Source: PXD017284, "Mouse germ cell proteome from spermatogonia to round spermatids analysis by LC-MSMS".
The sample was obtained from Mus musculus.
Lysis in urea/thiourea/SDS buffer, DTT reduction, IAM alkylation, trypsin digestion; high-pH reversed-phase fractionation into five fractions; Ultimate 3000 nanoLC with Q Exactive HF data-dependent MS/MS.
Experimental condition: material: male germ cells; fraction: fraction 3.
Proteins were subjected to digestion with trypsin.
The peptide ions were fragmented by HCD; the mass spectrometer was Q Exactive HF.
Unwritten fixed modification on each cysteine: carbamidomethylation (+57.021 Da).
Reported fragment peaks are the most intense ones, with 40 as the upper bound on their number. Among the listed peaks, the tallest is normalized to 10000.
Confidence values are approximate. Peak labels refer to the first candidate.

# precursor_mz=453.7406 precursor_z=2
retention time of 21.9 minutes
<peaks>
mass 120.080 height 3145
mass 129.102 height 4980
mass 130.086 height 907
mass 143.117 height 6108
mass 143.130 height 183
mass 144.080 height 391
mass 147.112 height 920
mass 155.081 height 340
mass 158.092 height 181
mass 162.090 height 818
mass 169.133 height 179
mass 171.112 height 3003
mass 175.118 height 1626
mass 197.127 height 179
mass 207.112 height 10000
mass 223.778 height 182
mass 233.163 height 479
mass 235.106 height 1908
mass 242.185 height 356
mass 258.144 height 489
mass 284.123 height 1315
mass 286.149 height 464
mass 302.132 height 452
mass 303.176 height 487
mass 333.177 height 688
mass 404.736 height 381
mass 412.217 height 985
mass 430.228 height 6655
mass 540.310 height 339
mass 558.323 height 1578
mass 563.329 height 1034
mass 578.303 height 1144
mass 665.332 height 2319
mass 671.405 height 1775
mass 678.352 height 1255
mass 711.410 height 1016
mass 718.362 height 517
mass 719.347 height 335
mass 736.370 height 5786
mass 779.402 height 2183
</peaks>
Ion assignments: 143.117 -> a2 | 736.370 -> y6 | 120.080 -> imm(F) | 171.112 -> b2 | 665.332 -> y5 | 175.118 -> y1 | 578.303 -> y4 | 718.362 -> y6-H2O | 258.144 -> int. VAS | 303.176 -> y2 | 286.149 -> y2-NH3 | 719.347 -> y6-NH3 | 158.092 -> y1-NH3
Candidate peptides:
  AVASFQQR [99%]
Mass error: -5.8 ppm
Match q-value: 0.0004
Source protein: ATP-dependent RNA helicase DDX54 (Ddx54, Q8K4L0)
Position in protein: 601-608
Organism: Mus musculus
Precursor neutral mass: 905.467 Da
Residues the ladder does not order: A1-V2, F5-Q6
Apparently also in the isolation window: SFLKPGEK [z=2] - 147.112 -> y1 | 235.106 -> b2 | 333.177 -> y3 | 430.228 -> y4 | 558.323 -> y5 | 671.405 -> y6